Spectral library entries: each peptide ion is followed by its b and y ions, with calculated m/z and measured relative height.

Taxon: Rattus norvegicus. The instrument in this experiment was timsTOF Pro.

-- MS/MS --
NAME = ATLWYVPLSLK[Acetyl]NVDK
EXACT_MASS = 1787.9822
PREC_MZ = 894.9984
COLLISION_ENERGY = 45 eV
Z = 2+
MZ  I(rel)  ion
262.140  113  y2+
286.176  138  b3+
361.208  118  y3+
472.255  461  b4+
475.251  131  y4+
635.319  384  b5+
645.357  169  y5+
734.387  341  b6+
758.441  303  y6+
831.440  15  b7+
845.473  185  y7+
944.524  90  b8+
958.557  136  y8+
1055.609  1000  y9+
1154.678  343  y10+
1317.741  75  y11+
1503.821  51  y12+
1527.857  43  b13+

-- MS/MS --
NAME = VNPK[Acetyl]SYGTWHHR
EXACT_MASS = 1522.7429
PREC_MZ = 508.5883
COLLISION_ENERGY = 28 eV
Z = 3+
MZ  I(rel)  ion
214.119  718  b2+
312.178  958  y2+
397.196  599  y6++
449.237  866  y3+
478.728  613  y7++
522.244  63  y8++
607.297  465  y9++
635.316  563  y4+
655.823  1000  y10++
712.845  437  y11++
736.364  169  y5+
793.385  77  y6+
956.449  134  y7+
1043.481  521  y8+
1213.586  77  y9+

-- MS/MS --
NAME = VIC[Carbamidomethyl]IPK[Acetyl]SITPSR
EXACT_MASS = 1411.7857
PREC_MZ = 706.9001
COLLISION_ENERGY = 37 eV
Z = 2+
MZ  I(rel)  ion
213.160  47  b2+
262.151  32  y2+
359.204  88  y3+
373.190  357  b3+
460.251  70  y4+
486.274  88  b4+
573.336  68  y5+
583.327  24  b5+
660.367  107  y6+
753.433  5  b6+
830.473  56  y7+
840.465  13  b7+
927.526  1000  y8+
953.549  26  b8+
1040.610  115  y9+
1054.597  30  b9+
1151.649  6  b10+
1200.641  106  y10+

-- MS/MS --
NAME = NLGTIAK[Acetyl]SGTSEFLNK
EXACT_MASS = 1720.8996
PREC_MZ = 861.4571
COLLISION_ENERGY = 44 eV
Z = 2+
MZ  I(rel)  ion
228.134  497  b2+
261.156  65  y2+
285.156  510  b3+
374.240  529  y3+
386.203  902  b4+
499.287  412  b5+
521.308  647  y4+
570.325  569  b6+
650.351  425  y5+
737.383  255  y6+
740.430  366  b7+
827.462  170  b8+
838.430  680  y7+
884.484  327  b9+
895.452  523  y8+
982.484  1000  y9+
985.531  418  b10+
1072.563  412  b11+
1152.589  399  y10+
1201.606  59  b12+
1223.627  523  y11+
1336.711  222  y12+
1437.758  170  y13+
1494.780  209  y14+

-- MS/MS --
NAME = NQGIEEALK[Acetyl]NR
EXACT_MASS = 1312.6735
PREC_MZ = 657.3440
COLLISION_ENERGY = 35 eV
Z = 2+
MZ  I(rel)  ion
243.109  353  b2+
289.162  337  y2+
300.130  579  b3+
413.214  327  b4+
459.267  150  y3+
542.257  297  b5+
572.352  301  y4+
643.389  209  y5+
671.299  95  b6+
742.337  98  b7+
772.431  506  y6+
855.421  131  b8+
901.474  1000  y7+
1014.558  248  y8+
1071.579  412  y9+

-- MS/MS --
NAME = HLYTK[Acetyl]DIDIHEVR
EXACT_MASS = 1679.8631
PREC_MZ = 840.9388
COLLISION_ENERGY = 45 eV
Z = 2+
MZ  I(rel)  ion
251.150  1000  b2+
274.187  451  y2+
403.230  316  y3+
414.214  435  b3+
515.261  143  b4+
540.289  734  y4+
653.373  477  y5+
685.367  245  b5+
768.400  456  y6+
800.394  515  b6+
881.484  468  y7+
913.478  160  b7+
996.511  392  y8+
1028.505  414  b8+
1141.589  173  b9+
1166.616  287  y9+
1267.664  363  y10+
1278.648  249  b10+
1407.690  211  b11+
1430.727  473  y11+
1506.759  89  b12+
1543.812  105  y12+

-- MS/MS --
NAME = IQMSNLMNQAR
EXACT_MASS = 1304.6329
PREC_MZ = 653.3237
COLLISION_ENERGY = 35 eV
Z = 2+
MZ  I(rel)  ion
242.150  921  b2+
246.156  236  y2+
373.190  319  b3+
374.215  370  y3+
460.222  107  b4+
488.258  481  y4+
574.265  310  b5+
619.298  1000  y5+
687.349  287  b6+
732.382  421  y6+
818.390  185  b7+
846.425  653  y7+
933.457  773  y8+
1064.498  449  y9+
1192.556  431  y10+

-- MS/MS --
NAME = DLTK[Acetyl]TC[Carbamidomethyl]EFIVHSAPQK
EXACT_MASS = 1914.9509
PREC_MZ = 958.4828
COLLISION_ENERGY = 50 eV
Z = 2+
MZ  I(rel)  ion
330.166  899  b3+
372.224  835  y3+
443.261  495  y4+
500.271  991  b4+
530.293  816  y5+
601.319  716  b5+
667.352  1000  y6+
761.350  707  b6+
766.421  367  y7+
879.505  486  y8+
1026.573  358  y9+
1037.461  211  b8+
1150.545  486  b9+
1155.616  449  y10+
1315.646  624  y11+
1416.694  339  y12+
1473.704  248  b12+

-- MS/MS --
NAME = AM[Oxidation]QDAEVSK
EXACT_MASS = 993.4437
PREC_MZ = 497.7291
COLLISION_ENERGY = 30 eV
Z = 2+
MZ  I(rel)  ion
234.145  349  y2+
333.213  319  y3+
347.138  475  b3+
462.165  428  b4+
462.256  340  y4+
533.202  349  b5+
533.293  428  y5+
648.320  592  y6+
662.245  252  b6+
761.313  168  b7+
776.378  1000  y7+
923.414  172  y8+

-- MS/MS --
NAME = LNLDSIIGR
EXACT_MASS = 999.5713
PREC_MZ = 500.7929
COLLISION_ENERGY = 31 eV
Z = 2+
MZ  I(rel)  ion
228.134  577  b2+
232.140  740  y2+
341.218  264  b3+
345.224  601  y3+
458.309  226  y4+
545.341  356  y5+
656.361  529  b6+
660.367  702  y6+
769.445  120  b7+
773.452  1000  y7+
887.495  798  y8+

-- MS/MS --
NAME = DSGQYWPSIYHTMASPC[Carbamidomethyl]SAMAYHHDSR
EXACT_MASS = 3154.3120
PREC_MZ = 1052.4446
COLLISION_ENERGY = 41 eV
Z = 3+
MZ  I(rel)  ion
262.151  890  y2+
551.210  468  b5+
737.289  413  b6+
783.838  1000  b13++
814.359  486  y6+
885.396  358  y7+
1210.022  440  y21++
1303.062  761  y22++

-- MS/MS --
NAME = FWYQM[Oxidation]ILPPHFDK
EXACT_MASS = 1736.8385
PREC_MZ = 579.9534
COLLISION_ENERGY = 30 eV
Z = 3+
MZ  I(rel)  ion
334.155  549  b2+
370.690  856  y6++
409.208  910  y3+
546.267  315  y4+
625.277  171  b4+
643.320  225  y5+
665.326  631  b10++
702.853  1000  y11++
740.373  964  y6+
772.312  585  b5+
853.457  207  y7+
885.396  613  b6+

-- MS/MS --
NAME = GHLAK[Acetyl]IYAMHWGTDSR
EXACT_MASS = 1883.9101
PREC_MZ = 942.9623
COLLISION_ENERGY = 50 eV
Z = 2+
MZ  I(rel)  ion
262.151  614  y2+
308.172  535  b3+
379.209  1000  b4+
478.226  634  y4+
535.247  802  y5+
549.314  535  b5+
662.398  396  b6+
721.326  436  y6+
825.462  564  b7+
858.385  614  y7+
896.499  426  b8+
989.426  515  y8+
1027.539  505  b9+
1060.463  277  y9+
1164.598  416  b10+
1223.526  436  y10+
1336.610  89  y11+
1350.678  505  b11+
1407.699  634  b12+
1506.716  505  y12+
1577.753  772  y13+